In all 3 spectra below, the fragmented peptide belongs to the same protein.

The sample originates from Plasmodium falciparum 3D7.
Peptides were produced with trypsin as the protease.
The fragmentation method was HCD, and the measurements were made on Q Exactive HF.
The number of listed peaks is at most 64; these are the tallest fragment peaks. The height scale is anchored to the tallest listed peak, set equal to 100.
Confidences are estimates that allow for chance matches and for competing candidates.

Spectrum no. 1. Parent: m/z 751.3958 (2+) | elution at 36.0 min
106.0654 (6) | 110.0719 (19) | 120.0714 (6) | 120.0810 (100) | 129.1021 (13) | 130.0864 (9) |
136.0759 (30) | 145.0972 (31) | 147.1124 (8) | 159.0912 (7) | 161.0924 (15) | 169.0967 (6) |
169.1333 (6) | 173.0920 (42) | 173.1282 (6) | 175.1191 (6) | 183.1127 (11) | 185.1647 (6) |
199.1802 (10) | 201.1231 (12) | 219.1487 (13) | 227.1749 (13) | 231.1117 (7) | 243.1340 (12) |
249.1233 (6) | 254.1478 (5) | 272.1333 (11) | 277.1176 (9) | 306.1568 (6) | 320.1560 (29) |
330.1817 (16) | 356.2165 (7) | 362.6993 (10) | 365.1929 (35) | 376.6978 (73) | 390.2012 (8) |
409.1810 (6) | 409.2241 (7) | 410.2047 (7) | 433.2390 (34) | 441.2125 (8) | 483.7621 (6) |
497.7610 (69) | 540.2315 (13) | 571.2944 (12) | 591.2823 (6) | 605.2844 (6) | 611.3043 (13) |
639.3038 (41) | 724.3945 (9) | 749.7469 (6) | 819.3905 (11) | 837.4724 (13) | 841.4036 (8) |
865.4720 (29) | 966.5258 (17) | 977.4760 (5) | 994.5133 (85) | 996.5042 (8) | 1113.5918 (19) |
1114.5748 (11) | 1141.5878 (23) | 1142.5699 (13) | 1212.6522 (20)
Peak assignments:
y2: 161.0924
b2: 272.1333
b4: 540.2315
b5: 639.3038
b6²⁺: 376.6978
b7: 865.4720
b7²⁺: 433.2390
b8: 994.5133
b8²⁺: 497.7610
b9: 1141.5878
b9²⁺: 571.2944
y11-H2O: 1212.6522
a5: 611.3043
a7: 837.4724
a8: 966.5258
a9: 1113.5918
internal-TA-CO: 145.0972
internal-TA: 173.0920
internal-VT-CO: 173.1282
internal-VT-H2O: 183.1127
internal-LL-CO: 199.1802
internal-VT: 201.1231
internal-LL: 227.1749
internal-LE: 243.1340
internal-EF-CO: 249.1233
internal-EF: 277.1176
internal-LLE: 356.2165
internal-LEF: 390.2012
immonium H: 110.0719
immonium F: 120.0810
Top candidate: RDHMVLLEFVTAA (confident)

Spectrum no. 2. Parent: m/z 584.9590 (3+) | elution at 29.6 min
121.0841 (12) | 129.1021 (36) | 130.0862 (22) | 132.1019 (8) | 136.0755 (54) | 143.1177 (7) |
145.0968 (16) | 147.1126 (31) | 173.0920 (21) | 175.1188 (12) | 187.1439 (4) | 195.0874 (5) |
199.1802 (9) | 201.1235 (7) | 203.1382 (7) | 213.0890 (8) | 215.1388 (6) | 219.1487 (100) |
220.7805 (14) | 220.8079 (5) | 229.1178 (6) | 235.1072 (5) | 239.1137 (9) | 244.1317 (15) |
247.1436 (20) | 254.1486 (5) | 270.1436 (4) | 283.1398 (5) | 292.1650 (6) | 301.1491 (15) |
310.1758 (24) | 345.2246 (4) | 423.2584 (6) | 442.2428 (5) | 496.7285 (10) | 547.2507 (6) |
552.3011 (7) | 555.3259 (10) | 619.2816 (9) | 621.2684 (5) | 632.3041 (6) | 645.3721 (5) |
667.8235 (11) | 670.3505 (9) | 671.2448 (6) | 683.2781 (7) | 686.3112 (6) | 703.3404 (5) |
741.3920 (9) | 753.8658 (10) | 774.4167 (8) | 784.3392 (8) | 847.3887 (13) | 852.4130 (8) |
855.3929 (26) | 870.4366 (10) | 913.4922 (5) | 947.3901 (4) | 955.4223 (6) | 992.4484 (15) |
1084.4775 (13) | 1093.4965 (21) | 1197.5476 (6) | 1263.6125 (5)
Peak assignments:
y1: 147.1126
y2: 310.1758
y3: 423.2584
y4: 552.3011
y7: 855.3929
y8: 992.4484
y8²⁺: 496.7285
y9: 1093.4965
y9²⁺: 547.2507
y11: 1263.6125
y11²⁺: 632.3041
y12²⁺: 667.8235
y13²⁺: 703.3404
y14²⁺: 753.8658
b2: 247.1436
y1-H2O: 129.1021
y1-NH3: 130.0862
y2-H2O: 292.1650
a2: 219.1487
internal-TA-CO: 145.0968
internal-TA: 173.0920
internal-IT-CO: 187.1439
internal-HG: 195.0874
internal-VT: 201.1235
internal-IT: 215.1388
internal-TH: 239.1137
internal-TAAG: 301.1491
immonium Y: 136.0755
Top candidate: FVTAAGITHGMDELYK (confident)

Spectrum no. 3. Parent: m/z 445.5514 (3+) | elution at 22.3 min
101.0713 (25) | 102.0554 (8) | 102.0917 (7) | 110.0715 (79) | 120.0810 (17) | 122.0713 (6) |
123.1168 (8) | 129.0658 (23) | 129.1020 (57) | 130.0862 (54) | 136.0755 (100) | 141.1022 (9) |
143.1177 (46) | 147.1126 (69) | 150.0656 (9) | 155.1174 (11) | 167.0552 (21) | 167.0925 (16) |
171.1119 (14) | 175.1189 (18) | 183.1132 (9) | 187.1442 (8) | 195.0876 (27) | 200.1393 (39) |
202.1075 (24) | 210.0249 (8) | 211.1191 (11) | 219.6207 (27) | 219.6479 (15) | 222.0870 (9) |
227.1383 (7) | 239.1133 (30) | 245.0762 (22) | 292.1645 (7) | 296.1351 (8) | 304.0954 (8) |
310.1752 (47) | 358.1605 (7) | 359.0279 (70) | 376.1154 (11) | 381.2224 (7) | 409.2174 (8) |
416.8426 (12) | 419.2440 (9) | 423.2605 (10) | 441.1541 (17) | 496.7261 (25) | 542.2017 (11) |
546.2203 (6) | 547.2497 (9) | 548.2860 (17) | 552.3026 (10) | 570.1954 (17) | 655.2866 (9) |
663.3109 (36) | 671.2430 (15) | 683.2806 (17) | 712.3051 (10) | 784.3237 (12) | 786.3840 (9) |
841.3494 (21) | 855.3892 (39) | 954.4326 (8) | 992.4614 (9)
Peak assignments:
y1: 147.1126
y2: 310.1752
y3: 423.2605
y4: 552.3026
y7: 855.3892
y8²⁺: 496.7261
y9²⁺: 547.2497
b2: 129.0658
y1-H2O: 129.1020
y1-NH3: 130.0862
y2-H2O: 292.1645
a2: 101.0713
internal-THG: 296.1351
internal-GMD: 304.0954
internal-DEL: 358.1605
internal-MDE: 376.1154
internal-GITH: 409.2174
internal-HGMD: 441.1541
immonium E: 102.0554
immonium H: 110.0715
immonium Y: 136.0755
Top candidate: AGITHGMDELYK (confident)

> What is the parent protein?
Green fluorescent protein (GFP, P42212, Aequorea victoria).

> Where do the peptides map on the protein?
RDHMVLLEFVTAA (215-227), FVTAAGITHGMDELYK (223-238), AGITHGMDELYK (227-238).

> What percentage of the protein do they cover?
Out of 238 residues, 24; that is 10%.